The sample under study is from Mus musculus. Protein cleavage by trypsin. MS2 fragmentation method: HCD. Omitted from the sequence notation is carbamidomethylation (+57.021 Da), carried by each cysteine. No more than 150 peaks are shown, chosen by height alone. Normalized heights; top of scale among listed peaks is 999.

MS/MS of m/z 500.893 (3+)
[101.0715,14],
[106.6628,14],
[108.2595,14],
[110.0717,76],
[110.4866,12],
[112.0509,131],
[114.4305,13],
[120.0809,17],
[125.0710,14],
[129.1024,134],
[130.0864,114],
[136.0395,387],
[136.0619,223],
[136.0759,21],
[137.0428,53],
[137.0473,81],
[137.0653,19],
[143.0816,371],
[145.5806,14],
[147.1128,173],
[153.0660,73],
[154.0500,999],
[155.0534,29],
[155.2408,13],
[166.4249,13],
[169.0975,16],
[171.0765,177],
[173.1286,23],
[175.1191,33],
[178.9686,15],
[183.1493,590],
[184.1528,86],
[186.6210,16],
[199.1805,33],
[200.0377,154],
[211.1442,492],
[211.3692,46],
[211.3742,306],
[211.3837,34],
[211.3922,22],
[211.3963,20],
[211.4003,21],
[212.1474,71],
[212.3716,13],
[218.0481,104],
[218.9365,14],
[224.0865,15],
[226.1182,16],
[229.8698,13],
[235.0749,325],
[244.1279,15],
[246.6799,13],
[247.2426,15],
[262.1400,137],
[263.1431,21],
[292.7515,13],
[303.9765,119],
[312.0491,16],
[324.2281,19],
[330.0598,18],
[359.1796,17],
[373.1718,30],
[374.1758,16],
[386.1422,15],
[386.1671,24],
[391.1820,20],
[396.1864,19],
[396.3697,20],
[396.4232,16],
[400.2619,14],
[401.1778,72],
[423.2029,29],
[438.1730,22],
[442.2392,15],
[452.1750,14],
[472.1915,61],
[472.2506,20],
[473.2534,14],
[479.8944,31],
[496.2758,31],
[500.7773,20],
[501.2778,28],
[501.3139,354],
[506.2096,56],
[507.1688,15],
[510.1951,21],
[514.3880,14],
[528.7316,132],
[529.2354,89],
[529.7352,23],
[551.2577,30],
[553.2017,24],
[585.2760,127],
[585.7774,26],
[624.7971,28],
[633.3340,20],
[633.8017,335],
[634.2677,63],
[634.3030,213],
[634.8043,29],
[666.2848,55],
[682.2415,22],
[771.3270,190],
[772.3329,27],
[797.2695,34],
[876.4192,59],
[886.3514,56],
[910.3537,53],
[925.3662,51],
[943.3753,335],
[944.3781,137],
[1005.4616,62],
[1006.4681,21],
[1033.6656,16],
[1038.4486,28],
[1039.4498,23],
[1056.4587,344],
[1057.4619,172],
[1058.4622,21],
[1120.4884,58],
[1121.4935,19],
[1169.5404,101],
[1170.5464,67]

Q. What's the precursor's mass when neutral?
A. The expression (m/z − 1.00728) × 3 evaluates to 1499.657 Da.

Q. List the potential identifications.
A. SM(+15.99)PLIGDHQDEDK
Confidence in the match: very high, 99%

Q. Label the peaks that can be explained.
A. Imm-Q (101.0715) | Imm-H (110.0717) | y1-H2O (129.1024) | y1-NH3 (130.0864) | y1 (147.1128) | b2-CH4SO (171.0765) | b2 (235.0749) | y2-H2O (244.1279) | y2 (262.1400) | y2 isotope (263.1431) | internal PLI (324.2281) | y3-H2O (373.1718) | y3-H2O isotope (374.1758) | y6++ (386.1671) | y3 (391.1820) | internal GDHQ (438.1730) | y8++ (472.1915) | internal PLIGD (496.2758) | y4 (506.2096) | internal HQDE (510.1951) | y9++ (528.7316) | y9++ isotope (529.2354) | y9++ 2nd isotope (529.7352) | y10++ (585.2760) | y10++ isotope (585.7774) | y11-H2O++ (624.7971) | internal PLIGDH (633.3340) | y11++ (633.8017) | y5 (634.2677) | y11++ isotope (634.3030) | y11++ 2nd isotope (634.8043) | y6 (771.3270) | y6 isotope (772.3329) | y7 (886.3514) | y8-H2O (925.3662) | y8 (943.3753) | y8 isotope (944.3781) | y9-H2O (1038.4486) | y9-H2O isotope (1039.4498) | y9 (1056.4587) | y9 isotope (1057.4619) | y9 2nd isotope (1058.4622) | y10 (1169.5404) | y10 isotope (1170.5464)

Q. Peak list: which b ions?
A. b2.

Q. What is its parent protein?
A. Synapsin-1 (Syn1, O88935), residues 391 to 403.

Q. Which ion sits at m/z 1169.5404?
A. It is y10 at m/z 1169.5404: the last 10 residues (LIGDHQDEDK), charge 1+.